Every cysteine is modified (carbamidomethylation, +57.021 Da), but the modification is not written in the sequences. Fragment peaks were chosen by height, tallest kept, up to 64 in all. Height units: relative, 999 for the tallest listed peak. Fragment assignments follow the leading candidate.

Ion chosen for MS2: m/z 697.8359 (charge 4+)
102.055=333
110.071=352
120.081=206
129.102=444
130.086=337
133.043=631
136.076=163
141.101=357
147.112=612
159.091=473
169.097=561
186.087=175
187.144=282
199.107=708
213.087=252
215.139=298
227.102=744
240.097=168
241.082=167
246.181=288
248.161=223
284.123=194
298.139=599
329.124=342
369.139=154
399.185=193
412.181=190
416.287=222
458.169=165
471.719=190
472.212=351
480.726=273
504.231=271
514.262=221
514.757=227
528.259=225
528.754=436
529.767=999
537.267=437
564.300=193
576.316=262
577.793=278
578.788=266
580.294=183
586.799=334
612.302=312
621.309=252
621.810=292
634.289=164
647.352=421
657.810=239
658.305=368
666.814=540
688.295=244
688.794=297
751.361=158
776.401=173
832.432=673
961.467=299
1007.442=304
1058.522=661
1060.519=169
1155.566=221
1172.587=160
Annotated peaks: y1 = 147.112, y2 = 246.181, y4 = 416.287, y5 = 576.316, y6 = 647.352, y8 = 832.432, y9 = 961.467, y10 = 1058.522, y10²⁺ = 529.767, b8²⁺ = 480.726, b9²⁺ = 537.267, b10 = 1172.587, b10²⁺ = 586.799, b11²⁺ = 666.814, y1-H2O = 129.102, y1-NH3 = 130.086, b8-H2O²⁺ = 471.719, b8-NH3²⁺ = 472.212, b9-H2O²⁺ = 528.259, b9-NH3²⁺ = 528.754, b10-NH3 = 1155.566, b10-H2O²⁺ = 577.793, b11-H2O²⁺ = 657.810, b11-NH3²⁺ = 658.305, int PA-CO = 141.101, int PA = 169.097, int GQ = 186.087, int TP = 199.107, int PE = 227.102, int PEG = 284.123, int PAE = 298.139, int PAET = 399.185, int PEGQ = 412.181, int CPAE = 458.169, E immonium = 102.055, H immonium = 110.071, C(cam) immonium = 133.043, W immonium = 159.091
Peptide: QLHNSHWGLVCPAETPEGQACGLVK (secure, 99%)
Modified residues: only the fixed ones
Formula: C120H186N36O37S2
Precursor error: -2.7 ppm
Backbone bonds with an ion: 12 of 24
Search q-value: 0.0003
Observed mass: 2787.314 Da
Stretches of unproven order: Q1-G8, P12-T15, G18-Q19, G22-L23

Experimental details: Organism of origin: Saccharomycopsis capsularis. Cells scraped from YPD agar; Preomics iST lysis, LysC/trypsin digestion, optional iST column fractionation; C18 nanoLC (60 min for fractions, 180 min for whole lysate) on Q Exactive, DDA top-12 HCD. Sample details: strain: CBS7262; material: cells; time: vegetative growth, 3 days; medium: YPD agar. The protease here was trypsin. Instrument: Q Exactive (fragmentation by HCD).